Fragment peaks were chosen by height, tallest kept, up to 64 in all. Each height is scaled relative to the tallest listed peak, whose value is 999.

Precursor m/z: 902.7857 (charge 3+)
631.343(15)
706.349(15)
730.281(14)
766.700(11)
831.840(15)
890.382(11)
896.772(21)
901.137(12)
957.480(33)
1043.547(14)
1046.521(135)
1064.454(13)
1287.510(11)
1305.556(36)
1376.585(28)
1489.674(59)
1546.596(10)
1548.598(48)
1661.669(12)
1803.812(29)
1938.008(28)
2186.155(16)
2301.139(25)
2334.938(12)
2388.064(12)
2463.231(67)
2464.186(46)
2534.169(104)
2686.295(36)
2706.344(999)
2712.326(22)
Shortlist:
1. IEYDTFGELKVPNDKYYGAQTVR (90%)
Modifications: none
Calculated mass: 2705.3337 Da
Mass error: +0.6 ppm
Bonds covered: 7 of 22
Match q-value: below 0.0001
From protein: Fumarate hydratase, mitochondrial (FH, P07954)
Species: Homo sapiens
Neutral mass: 2705.335 Da
Order not shown by the fragments: I1-E2, T5-F6, G7-V11, P12-K15, G18-R23
What each peak is:
- 631.343: y6
- 706.349: y12^2
- 896.772: precursor-18^3
- 957.480: y8
- 1938.008: y17
- 2186.155: y19
- 2301.139: y20
- 2464.186: y21
- 2706.344: precursor

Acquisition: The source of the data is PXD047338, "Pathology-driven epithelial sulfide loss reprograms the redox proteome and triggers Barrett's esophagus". Taxon: Homo sapiens. Experimental condition: material: esophageal biopsy. Enzymatic digestion was performed using trypsin. Run on timsTOF Pro 2.